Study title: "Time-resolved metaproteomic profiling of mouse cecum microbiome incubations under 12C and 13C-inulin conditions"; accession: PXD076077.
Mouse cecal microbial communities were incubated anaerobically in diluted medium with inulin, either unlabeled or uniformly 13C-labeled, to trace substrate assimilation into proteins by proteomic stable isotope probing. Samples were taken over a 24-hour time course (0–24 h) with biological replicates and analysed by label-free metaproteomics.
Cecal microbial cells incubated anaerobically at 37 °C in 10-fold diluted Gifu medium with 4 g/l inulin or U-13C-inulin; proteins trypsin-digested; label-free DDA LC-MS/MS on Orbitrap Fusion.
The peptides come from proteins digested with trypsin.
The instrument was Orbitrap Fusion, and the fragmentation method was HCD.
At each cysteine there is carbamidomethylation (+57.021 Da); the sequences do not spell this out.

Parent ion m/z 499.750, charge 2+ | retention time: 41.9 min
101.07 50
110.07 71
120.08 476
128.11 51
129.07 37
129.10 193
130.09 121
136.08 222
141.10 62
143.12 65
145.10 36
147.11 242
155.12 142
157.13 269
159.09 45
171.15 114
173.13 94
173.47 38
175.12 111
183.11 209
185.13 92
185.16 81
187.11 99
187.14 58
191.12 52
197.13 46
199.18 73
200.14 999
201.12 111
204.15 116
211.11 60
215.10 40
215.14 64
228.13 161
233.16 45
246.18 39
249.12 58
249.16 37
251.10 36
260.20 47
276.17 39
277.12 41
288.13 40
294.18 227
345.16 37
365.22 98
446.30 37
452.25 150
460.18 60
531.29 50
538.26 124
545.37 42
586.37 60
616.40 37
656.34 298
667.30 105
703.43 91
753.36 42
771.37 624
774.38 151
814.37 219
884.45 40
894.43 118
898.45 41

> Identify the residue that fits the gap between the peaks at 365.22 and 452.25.
The residue mass of serine (S) is 87.03, which matches the gap of 87.03.

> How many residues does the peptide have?
The peptide is 9 residues long.

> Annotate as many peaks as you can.
147.11 y1 +K, 294.18 y2 +F, 365.22 y3 +A, 452.25 y4 +S, 656.34 y6 +GF, 771.37 y7 +D, 884.45 y8 +L, 228.13 b2 +NL, 129.10 y1-H2O, 130.09 y1-NH3, 276.17 y2-H2O, 753.36 y7-H2O, 211.11 b2-NH3, 200.14 a2, 120.08 F immonium

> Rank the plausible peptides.
NLDGFSAFK, confident, 99%

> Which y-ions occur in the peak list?
y1, y2, y3, y4, y6, y7 and y8.

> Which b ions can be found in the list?
b2.